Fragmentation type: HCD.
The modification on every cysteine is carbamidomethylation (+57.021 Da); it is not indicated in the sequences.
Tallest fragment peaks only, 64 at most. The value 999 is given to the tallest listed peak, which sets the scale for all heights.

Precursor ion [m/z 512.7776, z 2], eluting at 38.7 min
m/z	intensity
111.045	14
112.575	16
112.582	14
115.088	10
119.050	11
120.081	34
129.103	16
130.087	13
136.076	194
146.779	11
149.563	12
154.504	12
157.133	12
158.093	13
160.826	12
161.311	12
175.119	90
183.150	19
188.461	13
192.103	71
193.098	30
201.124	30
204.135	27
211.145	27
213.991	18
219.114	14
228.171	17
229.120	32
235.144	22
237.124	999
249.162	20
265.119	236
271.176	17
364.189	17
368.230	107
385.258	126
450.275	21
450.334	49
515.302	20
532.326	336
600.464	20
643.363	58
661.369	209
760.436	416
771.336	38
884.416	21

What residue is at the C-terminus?
Arginine, symbol R.

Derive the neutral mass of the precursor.
1023.541 Da, i.e. (m/z − 1.00728) × 2.

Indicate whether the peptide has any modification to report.
No modification to report.

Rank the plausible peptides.
1. TYVEFPLR (very high, 99%)

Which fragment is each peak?
237.124  a2
760.436  y6
532.326  y4
265.119  b2
661.369  y5
136.076  immonium Y
385.258  y3
368.230  y3-NH3
175.119  y1
643.363  y5-H2O
120.081  immonium F
229.120  int(VE)
201.124  int(VE-CO)
211.145  int(PL)
515.302  y4-NH3
183.150  int(PL-CO)
271.176  y2-NH3
364.189  b3
158.093  y1-NH3

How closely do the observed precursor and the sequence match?
The error is +1.7 ppm relative to the theoretical m/z of 512.7767.